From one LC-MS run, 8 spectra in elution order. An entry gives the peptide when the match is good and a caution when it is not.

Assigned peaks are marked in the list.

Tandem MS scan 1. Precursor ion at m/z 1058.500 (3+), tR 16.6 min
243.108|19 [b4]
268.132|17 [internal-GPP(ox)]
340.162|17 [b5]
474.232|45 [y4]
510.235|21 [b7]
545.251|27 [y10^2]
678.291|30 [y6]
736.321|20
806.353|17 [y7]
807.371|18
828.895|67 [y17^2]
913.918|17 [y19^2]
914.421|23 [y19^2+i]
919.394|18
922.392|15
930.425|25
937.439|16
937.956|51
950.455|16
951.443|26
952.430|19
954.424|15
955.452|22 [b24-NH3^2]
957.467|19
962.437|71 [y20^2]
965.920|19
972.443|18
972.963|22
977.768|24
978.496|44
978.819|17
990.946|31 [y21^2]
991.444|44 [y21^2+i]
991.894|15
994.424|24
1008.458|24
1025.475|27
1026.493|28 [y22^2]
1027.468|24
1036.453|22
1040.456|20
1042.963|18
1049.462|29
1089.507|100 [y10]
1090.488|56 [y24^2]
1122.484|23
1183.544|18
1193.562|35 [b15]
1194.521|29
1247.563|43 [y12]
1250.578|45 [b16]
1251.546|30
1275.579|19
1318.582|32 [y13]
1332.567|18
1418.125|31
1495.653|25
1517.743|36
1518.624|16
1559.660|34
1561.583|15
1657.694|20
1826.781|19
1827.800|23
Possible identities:
  GGAGPP(ox)GP(ox)EGGKGAAGPP(ox)GPP(ox)GAAGTP(ox)GLQGM(ox)P(ox)GER (30%)

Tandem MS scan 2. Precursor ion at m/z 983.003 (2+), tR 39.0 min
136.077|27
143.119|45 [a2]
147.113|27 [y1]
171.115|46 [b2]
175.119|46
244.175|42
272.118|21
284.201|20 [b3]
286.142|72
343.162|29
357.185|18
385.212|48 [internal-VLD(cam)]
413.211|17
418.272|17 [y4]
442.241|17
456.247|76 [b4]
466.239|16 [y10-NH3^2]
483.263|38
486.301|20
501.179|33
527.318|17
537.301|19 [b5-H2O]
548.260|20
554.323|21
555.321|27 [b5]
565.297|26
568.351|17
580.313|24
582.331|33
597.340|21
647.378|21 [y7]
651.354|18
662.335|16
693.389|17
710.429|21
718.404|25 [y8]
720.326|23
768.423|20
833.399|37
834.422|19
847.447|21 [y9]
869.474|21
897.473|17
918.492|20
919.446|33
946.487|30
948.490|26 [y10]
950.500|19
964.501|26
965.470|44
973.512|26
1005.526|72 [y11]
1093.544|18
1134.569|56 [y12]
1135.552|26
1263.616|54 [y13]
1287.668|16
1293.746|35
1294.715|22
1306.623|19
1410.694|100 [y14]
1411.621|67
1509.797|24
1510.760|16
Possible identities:
  AVLD(cam)VFEEGTEASAATAVK (90%)
PTMs: carbamidomethylation on D4
Cleavages seen: 13 of 18
Stretches of unproven order: A1-V2, S13-A15, T16-V18

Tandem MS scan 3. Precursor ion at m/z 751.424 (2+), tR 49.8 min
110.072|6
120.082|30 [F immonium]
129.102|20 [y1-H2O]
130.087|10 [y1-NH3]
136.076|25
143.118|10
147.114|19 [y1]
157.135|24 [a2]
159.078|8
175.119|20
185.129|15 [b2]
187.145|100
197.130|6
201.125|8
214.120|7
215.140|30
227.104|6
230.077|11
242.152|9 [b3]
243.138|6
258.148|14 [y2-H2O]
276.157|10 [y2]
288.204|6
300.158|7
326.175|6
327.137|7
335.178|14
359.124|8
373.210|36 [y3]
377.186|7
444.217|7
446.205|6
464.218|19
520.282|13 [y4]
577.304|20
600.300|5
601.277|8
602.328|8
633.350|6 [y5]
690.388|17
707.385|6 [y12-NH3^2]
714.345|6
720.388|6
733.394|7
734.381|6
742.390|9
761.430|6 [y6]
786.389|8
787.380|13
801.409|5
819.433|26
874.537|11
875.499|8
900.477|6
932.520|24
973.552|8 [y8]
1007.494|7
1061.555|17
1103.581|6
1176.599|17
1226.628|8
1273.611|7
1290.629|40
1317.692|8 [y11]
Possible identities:
  ALGTE(cam)VIQLFPEK (40%)

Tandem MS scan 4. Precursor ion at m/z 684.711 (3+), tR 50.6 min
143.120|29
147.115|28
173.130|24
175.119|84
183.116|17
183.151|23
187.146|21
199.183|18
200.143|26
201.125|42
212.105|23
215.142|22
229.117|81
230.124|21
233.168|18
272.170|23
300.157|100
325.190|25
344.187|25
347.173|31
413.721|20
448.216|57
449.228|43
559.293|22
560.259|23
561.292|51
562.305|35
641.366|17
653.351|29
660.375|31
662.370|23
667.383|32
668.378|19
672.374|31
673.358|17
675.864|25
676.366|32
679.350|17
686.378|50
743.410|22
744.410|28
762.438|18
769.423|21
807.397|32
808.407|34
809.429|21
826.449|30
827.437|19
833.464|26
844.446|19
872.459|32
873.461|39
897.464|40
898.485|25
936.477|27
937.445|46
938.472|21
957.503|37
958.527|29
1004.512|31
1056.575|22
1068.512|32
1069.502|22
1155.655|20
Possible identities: unassigned

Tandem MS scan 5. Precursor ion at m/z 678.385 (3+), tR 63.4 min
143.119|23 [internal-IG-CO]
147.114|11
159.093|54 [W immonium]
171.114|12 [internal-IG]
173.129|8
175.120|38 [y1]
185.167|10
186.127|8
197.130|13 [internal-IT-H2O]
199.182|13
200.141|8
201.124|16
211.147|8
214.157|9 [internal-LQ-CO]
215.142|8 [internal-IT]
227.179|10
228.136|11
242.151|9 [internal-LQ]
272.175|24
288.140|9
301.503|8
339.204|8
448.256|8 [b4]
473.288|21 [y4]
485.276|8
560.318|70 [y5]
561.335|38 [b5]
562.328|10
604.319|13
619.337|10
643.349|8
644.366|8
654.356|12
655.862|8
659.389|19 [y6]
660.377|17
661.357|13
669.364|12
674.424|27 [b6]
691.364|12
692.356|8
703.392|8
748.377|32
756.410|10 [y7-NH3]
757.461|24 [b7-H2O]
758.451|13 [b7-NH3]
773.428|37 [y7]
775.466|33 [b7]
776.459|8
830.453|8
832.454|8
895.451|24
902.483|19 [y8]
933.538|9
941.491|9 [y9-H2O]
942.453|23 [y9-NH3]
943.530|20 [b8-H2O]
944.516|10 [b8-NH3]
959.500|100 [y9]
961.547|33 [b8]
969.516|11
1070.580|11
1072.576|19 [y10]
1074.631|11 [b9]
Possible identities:
  SK(me)FALITWIGENVSGLQR (85%)
PTMs: methylation on K2
Cleavages seen: 12 of 17
Stretches of unproven order: S1-A4, G15-Q17

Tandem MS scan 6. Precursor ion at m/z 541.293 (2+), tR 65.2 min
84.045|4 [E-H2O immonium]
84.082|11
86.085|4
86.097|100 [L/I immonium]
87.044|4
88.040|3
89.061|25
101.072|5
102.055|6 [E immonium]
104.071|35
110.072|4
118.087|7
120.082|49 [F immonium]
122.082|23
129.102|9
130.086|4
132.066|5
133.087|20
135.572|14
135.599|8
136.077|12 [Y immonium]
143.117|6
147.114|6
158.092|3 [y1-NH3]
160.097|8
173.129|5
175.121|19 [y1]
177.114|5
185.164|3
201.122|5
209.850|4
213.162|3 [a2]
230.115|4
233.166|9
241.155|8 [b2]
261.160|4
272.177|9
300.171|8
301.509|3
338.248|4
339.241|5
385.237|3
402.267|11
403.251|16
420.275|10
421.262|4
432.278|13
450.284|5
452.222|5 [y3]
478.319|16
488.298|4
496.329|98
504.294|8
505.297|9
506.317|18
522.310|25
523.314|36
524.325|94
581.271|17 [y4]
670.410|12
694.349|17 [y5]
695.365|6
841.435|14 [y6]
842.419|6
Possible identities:
  (fo)-VIFLENYR (70%)

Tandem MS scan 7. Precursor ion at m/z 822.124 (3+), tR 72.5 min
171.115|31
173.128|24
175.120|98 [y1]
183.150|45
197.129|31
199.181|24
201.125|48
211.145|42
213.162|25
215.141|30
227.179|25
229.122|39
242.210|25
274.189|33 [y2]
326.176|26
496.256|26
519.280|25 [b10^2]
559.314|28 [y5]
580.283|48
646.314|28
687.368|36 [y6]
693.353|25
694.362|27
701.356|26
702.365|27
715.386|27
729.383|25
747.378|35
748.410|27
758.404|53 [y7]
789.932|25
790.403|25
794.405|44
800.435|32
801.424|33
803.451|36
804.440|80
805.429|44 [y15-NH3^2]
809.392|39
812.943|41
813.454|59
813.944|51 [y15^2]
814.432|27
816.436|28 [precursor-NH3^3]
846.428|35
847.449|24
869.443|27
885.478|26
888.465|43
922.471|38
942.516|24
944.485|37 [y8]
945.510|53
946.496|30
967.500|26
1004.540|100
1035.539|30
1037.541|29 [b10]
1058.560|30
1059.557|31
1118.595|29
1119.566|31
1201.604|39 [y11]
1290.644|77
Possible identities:
  FGAQLAHIQALISGIE(cam)AQLGDVR (40%)

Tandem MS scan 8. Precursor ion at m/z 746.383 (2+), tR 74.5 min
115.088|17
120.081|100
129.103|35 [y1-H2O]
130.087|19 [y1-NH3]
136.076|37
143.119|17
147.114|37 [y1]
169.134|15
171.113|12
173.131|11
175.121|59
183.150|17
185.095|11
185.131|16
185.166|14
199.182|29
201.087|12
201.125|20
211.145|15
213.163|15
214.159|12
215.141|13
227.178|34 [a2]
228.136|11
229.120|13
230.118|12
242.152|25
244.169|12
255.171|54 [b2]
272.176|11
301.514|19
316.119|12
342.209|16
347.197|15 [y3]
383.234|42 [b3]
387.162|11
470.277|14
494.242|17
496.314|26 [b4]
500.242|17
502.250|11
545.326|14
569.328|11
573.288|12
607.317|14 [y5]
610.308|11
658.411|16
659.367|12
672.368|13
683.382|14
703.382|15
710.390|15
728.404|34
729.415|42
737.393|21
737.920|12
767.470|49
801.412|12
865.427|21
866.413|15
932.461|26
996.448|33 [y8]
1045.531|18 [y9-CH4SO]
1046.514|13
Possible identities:
  (fo)-LIQLMEEIM(ox)AEK (85%)
PTMs: formylation on the N-terminus and oxidation on M9
Cleavages seen: 6 of 11
Stretches of unproven order: L1-I2, M5-E7, I8-M9, A10-E11

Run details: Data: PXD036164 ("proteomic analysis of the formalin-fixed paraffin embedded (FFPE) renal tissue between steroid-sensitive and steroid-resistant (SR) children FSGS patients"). This one is from Homo sapiens. FFPE sections deparaffinized (xylene, ethanol series), lysed/reduced/alkylated at 99°C, trypsin digested, C18 desalted; EASY-nLC 1200 C18 75 min gradient on Q Exactive HF-X, DDA, HCD. The sample: material: kidney biopsy, formalin-fixed paraffin-embedded; clinical group: focal segmental glomerulosclerosis (children). The protease here was trypsin. Fragmentation method: HCD.